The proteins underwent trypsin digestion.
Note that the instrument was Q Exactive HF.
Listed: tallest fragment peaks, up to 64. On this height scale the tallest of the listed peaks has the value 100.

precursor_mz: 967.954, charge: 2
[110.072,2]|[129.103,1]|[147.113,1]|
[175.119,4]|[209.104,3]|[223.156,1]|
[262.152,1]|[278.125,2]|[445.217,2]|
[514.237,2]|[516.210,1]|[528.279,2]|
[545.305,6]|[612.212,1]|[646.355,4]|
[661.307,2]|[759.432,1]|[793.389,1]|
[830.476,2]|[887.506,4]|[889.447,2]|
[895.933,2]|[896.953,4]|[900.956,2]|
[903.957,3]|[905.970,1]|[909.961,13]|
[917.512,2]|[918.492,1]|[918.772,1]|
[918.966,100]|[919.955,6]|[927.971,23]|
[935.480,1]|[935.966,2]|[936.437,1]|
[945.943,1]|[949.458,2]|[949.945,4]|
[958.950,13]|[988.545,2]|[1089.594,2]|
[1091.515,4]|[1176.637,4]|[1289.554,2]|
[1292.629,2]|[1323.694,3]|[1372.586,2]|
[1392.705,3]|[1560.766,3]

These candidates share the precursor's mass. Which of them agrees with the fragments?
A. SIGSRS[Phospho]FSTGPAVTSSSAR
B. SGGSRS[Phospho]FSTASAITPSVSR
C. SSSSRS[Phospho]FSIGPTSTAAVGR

Option B. b and y ion matches: 1 for A, 15 for B and 1 for C.

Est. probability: 95%
Annotation: y1 at 175.119 | y2 at 262.152 | y5 at 545.305 | y6 at 646.355 | y7 at 759.432 | y8 at 830.476 | y9 at 917.512 | y10 at 988.545 | y11 at 1089.594 | y12 at 1176.637 | y13 at 1323.694 | y17 2+ at 895.933 | b5 at 445.217 | b6 at 612.212 | b13 at 1289.554 | y5-NH3 at 528.279 | y14-H3PO4 at 1392.705 | b6-H3PO4 at 514.237 | b7-H3PO4 at 661.307 | b14-H3PO4 at 1292.629 | b14-H2O at 1372.586 | prec-H3PO4 2+ at 918.966 | prec-H2O 2+ at 958.950